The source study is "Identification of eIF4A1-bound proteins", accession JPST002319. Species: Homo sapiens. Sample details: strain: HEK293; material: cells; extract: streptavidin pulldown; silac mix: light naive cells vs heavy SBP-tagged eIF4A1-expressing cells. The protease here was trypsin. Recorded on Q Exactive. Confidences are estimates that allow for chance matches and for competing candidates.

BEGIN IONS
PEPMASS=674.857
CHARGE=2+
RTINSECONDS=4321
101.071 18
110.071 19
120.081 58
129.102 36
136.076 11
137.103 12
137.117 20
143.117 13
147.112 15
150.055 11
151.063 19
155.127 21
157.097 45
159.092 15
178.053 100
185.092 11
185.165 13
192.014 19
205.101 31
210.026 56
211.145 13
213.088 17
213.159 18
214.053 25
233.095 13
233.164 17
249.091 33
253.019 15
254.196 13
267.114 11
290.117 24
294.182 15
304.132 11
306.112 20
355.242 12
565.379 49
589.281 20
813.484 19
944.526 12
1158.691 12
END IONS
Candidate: TM[Oxidation]GVMFTPLTVK[Label:13C(6)15N(2)] (favoured, 65%); TMGVM[Oxidation]FTPLTVK[Label:13C(6)15N(2)] (outside chance, 35%)
Too few site-determining ions to place the modification firmly.
Protein: Eukaryotic translation initiation factor 3 subunit F (EIF3F, O00303) | Protein positions: 227-238 | Neutral mass: 1347.699 Da
Ion assignments, assuming the first: y1 = 155.127, y2 = 254.196, y3 = 355.242, y5 = 565.379, y7 = 813.484, y8 = 944.526, b2 = 249.091, b3 = 306.112, y1-H2O = 137.117, b2-CH4SO = 185.092, int. M[Oxidation]GV = 304.132, Imm-F = 120.081